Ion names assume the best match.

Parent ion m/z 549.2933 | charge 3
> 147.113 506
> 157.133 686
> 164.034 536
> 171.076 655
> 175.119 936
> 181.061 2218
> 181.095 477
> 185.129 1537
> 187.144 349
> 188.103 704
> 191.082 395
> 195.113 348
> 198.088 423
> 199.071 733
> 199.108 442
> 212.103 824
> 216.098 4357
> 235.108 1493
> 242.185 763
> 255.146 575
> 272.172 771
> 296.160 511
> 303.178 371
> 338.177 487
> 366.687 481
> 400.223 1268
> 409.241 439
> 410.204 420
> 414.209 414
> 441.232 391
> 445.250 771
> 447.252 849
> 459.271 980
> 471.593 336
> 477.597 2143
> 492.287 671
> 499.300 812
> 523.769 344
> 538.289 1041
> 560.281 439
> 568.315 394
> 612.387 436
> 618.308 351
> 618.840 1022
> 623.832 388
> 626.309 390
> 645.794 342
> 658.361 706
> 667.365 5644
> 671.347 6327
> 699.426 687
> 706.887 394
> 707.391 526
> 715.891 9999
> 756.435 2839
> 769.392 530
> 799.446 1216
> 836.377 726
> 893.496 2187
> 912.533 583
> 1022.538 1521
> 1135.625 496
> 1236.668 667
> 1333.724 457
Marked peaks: 175.12 = y1; 272.17 = y2; 499.30 = y4; 612.39 = y5; 756.44 = y7; 893.50 = y8; 447.25 = y8(2+); 1022.54 = y9; 1135.63 = y10; 568.32 = y10(2+); 1236.67 = y11; 618.84 = y11(2+); 1333.72 = y12; 667.37 = y12(2+); 445.25 = y12(3+); 715.89 = y13(2+); 477.60 = y13(3+); 216.10 = b2; 410.20 = b4; 255.15 = y2-17; 658.36 = y12-18(2+); 706.89 = y13-18(2+); 198.09 = b2-18; 199.07 = b2-17; 188.10 = a2; 195.11 = internal PP; 199.11 = internal PT; 296.16 = internal PPT; 441.23 = internal PTIE; 538.29 = internal PPTIE; 707.39 = y13-18(2+) isotope
Ranking: {"SQPPTIEHGSINLPR": 0.99}
Modified residues: none | Calculated monoisotopic mass: 1644.8584 Da | Mass error: -0.2 ppm | Cleavages seen: 11 of 14 | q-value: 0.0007 | Protein match: Complement factor H (Cfh, P06909) | Position in protein: 868-882 | Residues the ladder does not order: S1-Q2, G9-S10, N12-L13

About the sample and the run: The sample was taken from Mus musculus. Sample details: genotype: wild type; material: platelet releasate; treatment: thrombin 0.5 U/ml; time: 5 min; sex: male. The digesting enzyme was trypsin. The measurements used Q Exactive HF as the mass spectrometer and HCD for fragmentation.